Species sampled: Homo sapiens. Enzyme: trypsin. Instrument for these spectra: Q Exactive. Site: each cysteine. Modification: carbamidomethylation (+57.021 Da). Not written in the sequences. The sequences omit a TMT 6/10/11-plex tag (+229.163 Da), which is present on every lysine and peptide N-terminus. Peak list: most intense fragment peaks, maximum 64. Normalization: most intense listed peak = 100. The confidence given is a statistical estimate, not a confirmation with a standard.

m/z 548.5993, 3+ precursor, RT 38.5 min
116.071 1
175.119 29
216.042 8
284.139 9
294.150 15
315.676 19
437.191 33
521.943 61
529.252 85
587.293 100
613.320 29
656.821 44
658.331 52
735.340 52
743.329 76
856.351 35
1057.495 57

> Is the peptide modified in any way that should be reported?
Yes. Reportable: phosphorylation on Y4.

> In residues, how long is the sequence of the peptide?
It has 10 residues.

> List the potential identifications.
- ERDY(ph)IAPWER: 99%

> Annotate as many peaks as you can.
175.119 [y1]; 587.293 [y4]; 294.150 [y4++]; 658.331 [y5]; 315.676 [b3++]; 437.191 [b4++]; 1057.495 [b6]; 529.252 [b6++]; 735.340 [b9++]; 613.320 [b3-NH3]; 856.351 [b4-NH3]; 284.139 [internal PW]; 216.042 [imm(Y(ph))]

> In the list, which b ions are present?
b3, b4, b6 and b9.

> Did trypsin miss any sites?
Uncut after R2; total 1.

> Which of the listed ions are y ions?
y1, y4 and y5.

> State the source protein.
Nonsense-mediated mRNA decay factor SMG9 (SMG9, Q9H0W8), residues 38 to 47.